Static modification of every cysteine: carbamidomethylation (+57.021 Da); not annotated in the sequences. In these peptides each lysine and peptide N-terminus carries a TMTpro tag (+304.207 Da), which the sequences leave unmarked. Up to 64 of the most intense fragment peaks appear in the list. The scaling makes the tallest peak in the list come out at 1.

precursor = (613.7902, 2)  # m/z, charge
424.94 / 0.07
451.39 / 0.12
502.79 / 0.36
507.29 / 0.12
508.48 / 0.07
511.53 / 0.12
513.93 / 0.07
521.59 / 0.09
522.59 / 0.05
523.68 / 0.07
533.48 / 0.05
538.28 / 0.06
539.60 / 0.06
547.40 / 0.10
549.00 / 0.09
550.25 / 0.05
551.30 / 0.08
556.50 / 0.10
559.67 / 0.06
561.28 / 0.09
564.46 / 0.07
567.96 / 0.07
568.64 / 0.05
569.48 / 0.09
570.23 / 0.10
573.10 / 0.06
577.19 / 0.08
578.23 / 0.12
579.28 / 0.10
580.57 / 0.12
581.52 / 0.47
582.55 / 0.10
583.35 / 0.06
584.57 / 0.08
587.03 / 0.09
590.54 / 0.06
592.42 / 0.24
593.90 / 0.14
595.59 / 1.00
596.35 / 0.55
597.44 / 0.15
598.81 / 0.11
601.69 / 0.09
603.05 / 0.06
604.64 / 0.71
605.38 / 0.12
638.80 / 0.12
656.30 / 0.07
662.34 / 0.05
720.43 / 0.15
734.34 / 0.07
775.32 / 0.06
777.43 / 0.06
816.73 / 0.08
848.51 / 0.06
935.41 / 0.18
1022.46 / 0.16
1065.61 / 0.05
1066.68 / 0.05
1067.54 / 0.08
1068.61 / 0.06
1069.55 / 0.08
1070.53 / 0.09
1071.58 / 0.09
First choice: SGGGGGGGGSSW
Chance of being right: 0.75
Peak labels:
424.94 / 0.07 "?"
451.39 / 0.12 "?"
502.79 / 0.36 "?"
507.29 / 0.12 "?"
508.48 / 0.07 "?"
511.53 / 0.12 "?"
513.93 / 0.07 "?"
521.59 / 0.09 "?"
522.59 / 0.05 "?"
523.68 / 0.07 "?"
533.48 / 0.05 "?"
538.28 / 0.06 "?"
539.60 / 0.06 "?"
547.40 / 0.10 "?"
549.00 / 0.09 "?"
550.25 / 0.05 "?"
551.30 / 0.08 "?"
556.50 / 0.10 "?"
559.67 / 0.06 "?"
561.28 / 0.09 "?"
564.46 / 0.07 "?"
567.96 / 0.07 "?"
568.64 / 0.05 "?"
569.48 / 0.09 "?"
570.23 / 0.10 "?"
573.10 / 0.06 "?"
577.19 / 0.08 "?"
578.23 / 0.12 "?"
579.28 / 0.10 "?"
580.57 / 0.12 "?"
581.52 / 0.47 "?"
582.55 / 0.10 "?"
583.35 / 0.06 "?"
584.57 / 0.08 "?"
587.03 / 0.09 "?"
590.54 / 0.06 "?"
592.42 / 0.24 "a5"
593.90 / 0.14 "?"
595.59 / 1.00 "?"
596.35 / 0.55 "?"
597.44 / 0.15 "?"
598.81 / 0.11 "?"
601.69 / 0.09 "?"
603.05 / 0.06 "?"
604.64 / 0.71 "p-18^2"
605.38 / 0.12 "?"
638.80 / 0.12 "?"
656.30 / 0.07 "?"
662.34 / 0.05 "?"
720.43 / 0.15 "?"
734.34 / 0.07 "b7"
775.32 / 0.06 "?"
777.43 / 0.06 "?"
816.73 / 0.08 "?"
848.51 / 0.06 "b9"
935.41 / 0.18 "b10"
1022.46 / 0.16 "b11"
1065.61 / 0.05 "?"
1066.68 / 0.05 "?"
1067.54 / 0.08 "?"
1068.61 / 0.06 "?"
1069.55 / 0.08 "?"
1070.53 / 0.09 "?"
1071.58 / 0.09 "?"

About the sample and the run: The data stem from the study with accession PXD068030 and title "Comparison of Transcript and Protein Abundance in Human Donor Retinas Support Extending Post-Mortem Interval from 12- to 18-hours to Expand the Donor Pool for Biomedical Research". Sample source (organism): Homo sapiens. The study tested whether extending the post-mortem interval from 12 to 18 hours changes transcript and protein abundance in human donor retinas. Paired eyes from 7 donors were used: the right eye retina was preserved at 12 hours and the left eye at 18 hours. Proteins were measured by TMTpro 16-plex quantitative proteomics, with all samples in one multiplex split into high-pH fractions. Sample conditions: material: retina (macular punch inferior to fovea); mixed in multiplex: post-mortem interval 12 h and 18 h, 7 donors; fraction: high pH fraction 17% acetonitrile. Digestion was done with trypsin. MS/MS on Orbitrap Eclipse, fragmentation by CID. Fragment tolerance: 0.5 m/z.